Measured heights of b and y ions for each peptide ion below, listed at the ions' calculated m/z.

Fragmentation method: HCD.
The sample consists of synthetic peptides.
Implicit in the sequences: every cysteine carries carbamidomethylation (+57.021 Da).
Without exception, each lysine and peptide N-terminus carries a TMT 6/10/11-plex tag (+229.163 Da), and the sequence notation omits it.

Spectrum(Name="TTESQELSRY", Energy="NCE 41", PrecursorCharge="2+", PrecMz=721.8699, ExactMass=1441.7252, ms2=[(182.0812,9,"y1"),(331.2179,40,"b1"),(338.1823,13,"y2"),(425.2143,17,"y3"),(432.2656,29,"b2"),(538.2984,44,"y4"),(561.3082,95,"b3"),(631.3329,24,"b9++"),(648.3402,59,"b4"),(667.3409,10,"y5"),(776.3987,73,"b5"),(795.3995,9,"y6"),(882.4316,39,"y7"),(905.4413,100,"b6"),(1011.4742,12,"y8"),(1018.5255,14,"b7"),(1105.5575,18,"b8"),(1112.5219,23,"y9")])

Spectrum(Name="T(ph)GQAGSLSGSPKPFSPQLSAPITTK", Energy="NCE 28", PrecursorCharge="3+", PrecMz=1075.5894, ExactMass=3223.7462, ms2=[(376.2757,54,"y1"),(411.1842,52,"b1"),(468.2057,5,"b2"),(477.3234,12,"y2"),(578.3711,24,"y3"),(596.2643,15,"b3"),(642.8899,14,"y10++"),(667.3014,18,"b4"),(686.4059,10,"y11++"),(724.3228,6,"b5"),(788.5079,100,"y5"),(805.4212,78,"b12++"),(808.4665,18,"y13++"),(859.5450,20,"y6"),(927.4818,26,"b14++"),(946.5771,35,"y7"),(970.9978,31,"b15++"),(1019.5242,8,"b16++"),(1035.6218,65,"y15++"),(1079.1378,10,"y16++"),(1083.5535,13,"b17++"),(1107.6486,18,"y17++"),(1140.0955,19,"b18++"),(1151.1646,17,"y18++"),(1219.1301,11,"b20++"),(1279.7334,11,"y21++"),(1284.7725,35,"y10"),(1315.2520,14,"y22++"),(1371.8044,16,"y11"),(1407.7919,28,"y24++"),(1615.9257,19,"y13")])

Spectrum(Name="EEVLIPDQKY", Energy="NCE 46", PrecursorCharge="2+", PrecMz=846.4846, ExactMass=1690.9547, ms2=[(359.2128,29,"b1"),(488.2554,100,"b2"),(539.3391,6,"y2"),(587.3238,61,"b3"),(667.3976,8,"y3"),(700.4079,27,"b4"),(782.4246,2,"y4"),(813.4919,3,"b5"),(879.4774,8,"y5")])

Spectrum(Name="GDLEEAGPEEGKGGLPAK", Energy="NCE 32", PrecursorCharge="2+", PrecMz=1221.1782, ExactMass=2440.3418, ms2=[(287.1917,4,"b1"),(376.2757,28,"y1"),(402.2186,41,"b2"),(447.3128,2,"y2"),(515.3027,9,"b3"),(544.3656,100,"y3"),(644.3453,28,"b4"),(657.4497,9,"y4"),(657.9109,6,"y9++"),(714.4711,10,"y5"),(770.9586,16,"y11++"),(771.4926,30,"y6"),(773.3879,42,"b5"),(799.4693,22,"y12++"),(834.9879,21,"y13++"),(835.9355,6,"b12++"),(844.4250,38,"b6"),(864.4462,4,"b13++"),(892.9570,9,"b14++"),(899.5092,15,"y14++"),(901.4465,27,"b7"),(949.4990,32,"b15++"),(964.0305,6,"y15++"),(998.0254,6,"b16++"),(1020.5725,42,"y16++"),(1033.5439,17,"b17++"),(1078.0859,7,"y17++"),(1127.5417,15,"b9"),(1185.7720,36,"y8"),(1256.5844,29,"b10"),(1314.8146,14,"y9"),(1540.9099,13,"y11"),(1597.9314,20,"y12"),(1668.9685,13,"y13"),(1670.8638,9,"b12"),(1727.8853,3,"b13"),(1784.9067,5,"b14"),(1798.0111,6,"y14"),(1897.9907,13,"b15"),(1927.0537,1,"y15")])

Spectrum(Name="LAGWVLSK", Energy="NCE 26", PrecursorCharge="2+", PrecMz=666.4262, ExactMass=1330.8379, ms2=[(343.2543,100,"b1"),(376.2757,34,"y1"),(414.2914,76,"b2"),(463.3078,66,"y2"),(471.3128,34,"b3"),(576.3918,89,"y3"),(657.3922,89,"b4"),(675.4603,70,"y4"),(756.4606,63,"b5"),(861.5396,27,"y5"),(869.5446,41,"b6"),(918.5610,69,"y6"),(956.5767,17,"b7"),(989.5981,94,"y7")])

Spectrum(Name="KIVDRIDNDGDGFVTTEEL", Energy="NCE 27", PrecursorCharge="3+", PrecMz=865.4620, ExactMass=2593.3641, ms2=[(132.1019,15,"y1"),(261.1445,15,"y2"),(294.2177,3,"b1++"),(390.1871,9,"y3"),(400.2939,3,"b3++"),(457.8074,12,"b4++"),(491.2348,9,"y4"),(587.4281,6,"b1"),(592.2825,12,"y5"),(592.4000,6,"b6++"),(649.9135,41,"b7++"),(706.9349,9,"b8++"),(764.4484,53,"b9++"),(792.9591,6,"b10++"),(850.4726,76,"b11++"),(878.9833,29,"b12++"),(914.6075,9,"b4"),(952.5175,91,"b13++"),(1002.0518,100,"b14++"),(1052.5756,41,"b15++"),(1103.0994,18,"b16++"),(1167.6207,38,"b17++"),(1232.1420,15,"b18++")])

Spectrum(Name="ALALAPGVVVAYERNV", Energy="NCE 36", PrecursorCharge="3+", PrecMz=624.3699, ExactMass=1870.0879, ms2=[(301.2073,14,"b1"),(388.2303,8,"y3"),(414.2914,10,"b2"),(485.3285,24,"b3"),(517.2729,9,"y4"),(598.4125,50,"b4"),(669.4497,100,"b5"),(680.3362,34,"y5"),(751.3734,59,"y6"),(823.5239,36,"b7"),(850.4418,48,"y7"),(922.5923,20,"b8"),(949.5101,22,"y8"),(1021.6607,6,"b9"),(1105.6000,6,"y10"),(1202.6528,5,"y11")])

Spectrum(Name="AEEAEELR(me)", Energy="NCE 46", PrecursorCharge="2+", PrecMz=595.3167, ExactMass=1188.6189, ms2=[(189.1346,100,"y1"),(301.2073,23,"b1"),(302.2187,60,"y2"),(430.2499,22,"b2"),(431.2613,22,"y3"),(445.2167,1,"y7++"),(559.2925,40,"b3"),(560.3038,33,"y4"),(630.3297,25,"b4"),(631.3409,33,"y5"),(759.3722,20,"b5"),(760.3835,36,"y6"),(888.4148,5,"b6"),(889.4261,13,"y7")])

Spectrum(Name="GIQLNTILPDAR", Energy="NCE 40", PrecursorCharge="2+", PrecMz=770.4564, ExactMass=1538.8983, ms2=[(175.1190,17,"y1"),(246.1561,100,"y2"),(287.1917,17,"b1"),(400.2757,14,"b2"),(458.2358,6,"y4"),(528.3343,20,"b3"),(571.3198,3,"y5"),(641.4184,7,"b4"),(684.4039,2,"y6"),(755.4613,10,"b5"),(785.4516,2,"y7"),(856.5090,10,"b6"),(899.4945,2,"y8"),(969.5930,5,"b7"),(1012.5786,2,"y9"),(1082.6771,2,"b8"),(1140.6372,2,"y10")])

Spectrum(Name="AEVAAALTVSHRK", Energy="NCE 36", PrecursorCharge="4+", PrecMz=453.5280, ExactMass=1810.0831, ms2=[(301.2073,3,"b1"),(376.2757,31,"y1"),(378.7375,14,"y4++"),(428.2717,30,"y5++"),(430.2499,71,"b2"),(478.7956,100,"y6++"),(529.3184,81,"b3"),(535.3376,88,"y7++"),(570.8561,75,"y8++"),(600.3555,76,"b4"),(606.3747,55,"y9++"),(641.8933,9,"y10++"),(671.3926,41,"b5"),(691.4275,8,"y11++"),(742.4297,20,"b6")])

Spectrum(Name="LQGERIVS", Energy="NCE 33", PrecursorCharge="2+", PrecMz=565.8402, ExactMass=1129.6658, ms2=[(106.0499,2,"y1"),(205.1183,10,"y2"),(343.2543,29,"b1"),(407.2426,68,"b5++"),(463.7847,34,"b6++"),(471.3128,18,"b2"),(474.3035,14,"y4"),(513.3189,100,"b7++"),(528.3343,6,"b3"),(657.3769,17,"b4"),(660.3675,8,"y6"),(788.4261,20,"y7")])

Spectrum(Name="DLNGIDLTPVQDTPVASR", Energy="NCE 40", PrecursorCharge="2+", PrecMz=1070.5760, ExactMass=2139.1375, ms2=[(175.1190,30,"y1"),(262.1510,8,"y2"),(333.1881,8,"y3"),(345.1971,100,"b1"),(432.2565,3,"y4"),(458.2812,25,"b2"),(529.3093,33,"y5"),(572.3242,34,"b3"),(629.3456,49,"b4"),(630.3569,98,"y6"),(742.4297,19,"b5"),(745.3839,8,"y7"),(857.4566,95,"b6"),(873.4424,5,"y8"),(970.5406,24,"b7"),(972.5109,4,"y9"),(1069.5636,32,"y10"),(1071.5884,20,"b8"),(1170.6113,9,"y11"),(1267.7096,3,"b10"),(1283.6954,30,"y12"),(1398.7223,9,"y13"),(1510.7950,2,"b12"),(1511.8064,3,"y14"),(1568.8279,6,"y15"),(1682.8708,3,"y16"),(1795.9548,6,"y17")])